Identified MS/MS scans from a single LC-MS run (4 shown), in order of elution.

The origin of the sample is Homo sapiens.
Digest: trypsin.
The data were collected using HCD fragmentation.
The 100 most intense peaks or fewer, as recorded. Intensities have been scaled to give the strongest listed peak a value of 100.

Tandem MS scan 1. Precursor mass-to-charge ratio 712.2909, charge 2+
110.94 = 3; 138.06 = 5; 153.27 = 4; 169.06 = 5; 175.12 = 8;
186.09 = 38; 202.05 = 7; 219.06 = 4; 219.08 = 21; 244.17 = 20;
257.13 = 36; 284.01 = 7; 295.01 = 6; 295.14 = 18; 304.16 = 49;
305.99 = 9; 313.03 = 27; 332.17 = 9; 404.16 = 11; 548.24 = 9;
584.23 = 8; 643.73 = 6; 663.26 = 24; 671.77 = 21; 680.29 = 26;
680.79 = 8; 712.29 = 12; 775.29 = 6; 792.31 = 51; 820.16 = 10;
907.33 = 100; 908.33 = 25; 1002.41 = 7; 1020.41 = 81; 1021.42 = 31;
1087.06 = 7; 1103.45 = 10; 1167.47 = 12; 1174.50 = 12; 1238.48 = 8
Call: ANAM[Oxidation]LDEDEDER, near certain, 99%
Protein: Ubiquitin-associated domain-containing protein 1 (UBAC1, Q9BSL1)
Fragment assignments:
y1	175.12
y2	304.16
y4	548.24
y5	663.26
y6	792.31
y7	907.33
y8	1020.41
y9	1167.47
y9++	584.23
y10	1238.48
b2	186.09
b3	257.13
b4	404.16
y6-NH3	775.29
y8-H2O	1002.41
y9-CH4SO	1103.45
y10-CH4SO	1174.50
b2-NH3	169.06
parent-CH4SO++	680.29
parent++	712.29
internal AM[Oxidation]	219.08
internal AM[Oxidation]L	332.17
parent-CH4SO++ iso1	680.79
y7 iso1	908.33
y8 iso1	1021.42

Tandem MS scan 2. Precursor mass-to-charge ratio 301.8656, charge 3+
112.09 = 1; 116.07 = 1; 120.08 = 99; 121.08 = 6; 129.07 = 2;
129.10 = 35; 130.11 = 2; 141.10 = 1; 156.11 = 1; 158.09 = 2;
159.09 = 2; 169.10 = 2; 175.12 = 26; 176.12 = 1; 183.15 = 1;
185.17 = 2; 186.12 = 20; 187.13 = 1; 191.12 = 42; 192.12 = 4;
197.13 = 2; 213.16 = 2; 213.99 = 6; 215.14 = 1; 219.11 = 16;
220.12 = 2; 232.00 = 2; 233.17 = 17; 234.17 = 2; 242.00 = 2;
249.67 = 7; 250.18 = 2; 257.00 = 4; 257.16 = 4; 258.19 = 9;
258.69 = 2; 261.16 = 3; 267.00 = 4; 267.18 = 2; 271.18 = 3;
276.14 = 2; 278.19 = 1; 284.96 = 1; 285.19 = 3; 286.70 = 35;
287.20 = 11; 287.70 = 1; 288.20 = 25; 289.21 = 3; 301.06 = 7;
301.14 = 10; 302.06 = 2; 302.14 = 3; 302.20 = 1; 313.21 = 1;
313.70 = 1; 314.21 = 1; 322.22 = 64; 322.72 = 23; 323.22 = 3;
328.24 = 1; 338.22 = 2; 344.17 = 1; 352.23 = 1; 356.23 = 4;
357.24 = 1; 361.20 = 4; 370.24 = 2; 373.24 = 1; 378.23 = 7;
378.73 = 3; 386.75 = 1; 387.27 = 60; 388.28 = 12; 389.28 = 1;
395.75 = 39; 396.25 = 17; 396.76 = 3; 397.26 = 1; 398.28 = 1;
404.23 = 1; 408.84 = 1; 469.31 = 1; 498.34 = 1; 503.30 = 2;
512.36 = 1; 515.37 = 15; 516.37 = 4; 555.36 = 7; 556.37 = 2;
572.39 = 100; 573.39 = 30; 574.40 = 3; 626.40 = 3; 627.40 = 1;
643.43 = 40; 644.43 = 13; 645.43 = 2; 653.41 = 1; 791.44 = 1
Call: IFAGKVLR, near certain, 99%
Protein: Ubiquitin-associated domain-containing protein 1 (UBAC1, Q9BSL1)
Fragment assignments:
y1	175.12
y2	288.20
y3	387.27
y4	515.37
y4++	258.19
y5	572.39
y5++	286.70
y6	643.43
y6++	322.22
y7++	395.75
b2	261.16
y1-NH3	158.09
y2-NH3	271.18
y3-NH3	370.24
y4-NH3	498.34
y4-NH3++	249.67
y5-NH3	555.36
y5-NH3++	278.19
y6-NH3	626.40
y6-NH3++	313.70
b7-H2O++	356.23
a2	233.17
internal AG	129.07
internal VL-CO	185.17
internal GK	186.12
internal FA-CO	191.12
internal VL	213.16
internal FA	219.11
internal AGK	257.16
internal FAG	276.14
internal GKV	285.19
internal GKVL	398.28
internal FAGK	404.23
immonium R-NH3	112.09
immonium F	120.08
immonium F iso1	121.08
y1 iso1	176.12
internal GK iso1	187.13
internal FA-CO iso1	192.12
internal FA iso1	220.12
a2 iso1	234.17
y4-NH3++ iso1	250.18
y4++ iso1	258.69
y5++ iso1	287.20
y5++ iso2	287.70
y2 iso1	289.21
y6-NH3++ iso1	314.21
y6++ iso1	322.72
y6++ iso2	323.22
y3 iso1	388.28
y3 iso2	389.28
y7++ iso1	396.25
y7++ iso2	396.76
y7++ iso3	397.26
y4 iso1	516.37
y5-NH3 iso1	556.37
y5 iso1	573.39
y5 iso2	574.40
y6-NH3 iso1	627.40
y6 iso1	644.43
y6 iso2	645.43

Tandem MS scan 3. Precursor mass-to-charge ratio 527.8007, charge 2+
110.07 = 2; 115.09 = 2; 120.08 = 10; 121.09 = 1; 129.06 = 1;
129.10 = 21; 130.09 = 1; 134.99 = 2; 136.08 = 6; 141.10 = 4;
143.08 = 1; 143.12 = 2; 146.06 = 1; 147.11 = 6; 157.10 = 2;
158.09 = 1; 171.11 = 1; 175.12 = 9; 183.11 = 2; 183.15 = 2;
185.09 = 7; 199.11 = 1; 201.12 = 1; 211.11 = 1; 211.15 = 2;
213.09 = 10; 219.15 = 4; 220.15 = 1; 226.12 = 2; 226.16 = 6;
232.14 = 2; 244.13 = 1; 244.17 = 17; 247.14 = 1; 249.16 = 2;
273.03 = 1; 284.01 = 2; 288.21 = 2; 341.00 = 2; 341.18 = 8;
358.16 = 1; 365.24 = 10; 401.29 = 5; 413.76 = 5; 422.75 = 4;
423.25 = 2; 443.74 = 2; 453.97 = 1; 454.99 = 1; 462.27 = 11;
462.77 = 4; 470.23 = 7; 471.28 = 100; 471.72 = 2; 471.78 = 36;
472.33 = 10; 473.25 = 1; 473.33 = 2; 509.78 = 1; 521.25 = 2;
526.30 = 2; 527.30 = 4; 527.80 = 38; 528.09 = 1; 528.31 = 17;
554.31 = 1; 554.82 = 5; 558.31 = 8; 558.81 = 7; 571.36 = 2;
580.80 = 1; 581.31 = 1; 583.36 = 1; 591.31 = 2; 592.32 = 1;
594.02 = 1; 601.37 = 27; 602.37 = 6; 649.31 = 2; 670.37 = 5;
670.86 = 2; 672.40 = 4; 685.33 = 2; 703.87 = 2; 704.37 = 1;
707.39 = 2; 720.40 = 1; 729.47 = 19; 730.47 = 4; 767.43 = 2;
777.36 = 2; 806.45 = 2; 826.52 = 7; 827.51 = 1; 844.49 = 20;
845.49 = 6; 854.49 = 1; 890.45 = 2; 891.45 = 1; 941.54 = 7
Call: [Acetyl]-APDKEAILR, near certain, 99%
Protein: Ubiquitin-associated domain-containing protein 1 (UBAC1, Q9BSL1)
Fragment assignments:
y1	175.12
y2	288.21
y3	401.29
y4	472.33
y5	601.37
y6	729.47
y6++	365.24
y7	844.49
y7++	422.75
y8++	471.28
b2	211.11
y1-NH3	158.09
y5-H2O	583.36
y8-H2O++	462.27
a2	183.11
parent++	527.80
internal PD-CO	185.09
internal PD	213.09
internal DK	244.13
internal PDK	341.18
internal PDKE	470.23
y7++ iso1	423.25
y8-H2O++ iso1	462.77
y8++ iso1	471.78
y4 iso1	473.33
parent++ iso1	528.31
y5 iso1	602.37
y6 iso1	730.47
y7 iso1	845.49

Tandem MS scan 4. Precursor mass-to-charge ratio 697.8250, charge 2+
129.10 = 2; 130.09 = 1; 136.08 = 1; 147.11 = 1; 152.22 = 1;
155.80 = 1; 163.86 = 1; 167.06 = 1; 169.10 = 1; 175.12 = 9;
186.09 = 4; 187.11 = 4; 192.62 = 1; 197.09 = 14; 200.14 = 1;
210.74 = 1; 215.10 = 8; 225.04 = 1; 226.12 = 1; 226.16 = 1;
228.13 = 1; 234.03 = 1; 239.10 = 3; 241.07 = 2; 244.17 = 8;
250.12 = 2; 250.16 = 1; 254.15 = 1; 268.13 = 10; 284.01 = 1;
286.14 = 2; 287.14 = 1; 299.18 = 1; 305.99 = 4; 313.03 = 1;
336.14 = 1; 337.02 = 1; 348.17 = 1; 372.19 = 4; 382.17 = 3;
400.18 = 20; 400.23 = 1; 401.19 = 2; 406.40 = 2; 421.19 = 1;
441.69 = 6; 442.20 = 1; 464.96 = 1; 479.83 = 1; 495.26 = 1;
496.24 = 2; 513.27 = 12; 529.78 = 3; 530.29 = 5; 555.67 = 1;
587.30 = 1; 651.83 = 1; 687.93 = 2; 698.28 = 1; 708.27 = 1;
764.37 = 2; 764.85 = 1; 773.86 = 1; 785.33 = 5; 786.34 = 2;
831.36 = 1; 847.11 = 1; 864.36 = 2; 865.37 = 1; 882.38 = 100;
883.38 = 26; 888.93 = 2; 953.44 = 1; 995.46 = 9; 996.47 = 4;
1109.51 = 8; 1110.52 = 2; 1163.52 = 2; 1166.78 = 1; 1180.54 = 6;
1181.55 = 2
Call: [Acetyl]-ATANLPSYNMDR, near certain, 99%
Protein: Ubiquitin-associated domain-containing protein 1 (UBAC1, Q9BSL1)
Fragment assignments:
y1	175.12
y3	421.19
y6	785.33
y7	882.38
y7++	441.69
y8	995.46
y9	1109.51
y10	1180.54
b2	215.10
b3	286.14
b4	400.18
b5	513.27
y7-H2O	864.36
y10-NH3	1163.52
b2-H2O	197.09
b3-H2O	268.13
b4-H2O	382.17
b5-H2O	495.26
b5-NH3	496.24
a2	187.11
a4	372.19
internal AN	186.09
internal NL-CO	200.14
internal NL	228.13
internal TAN	287.14
immonium Y	136.08
b4 iso1	401.19
y6 iso1	786.34
y7-H2O iso1	865.37
y7 iso1	883.38
y8 iso1	996.47
y9 iso1	1110.52
y10 iso1	1181.55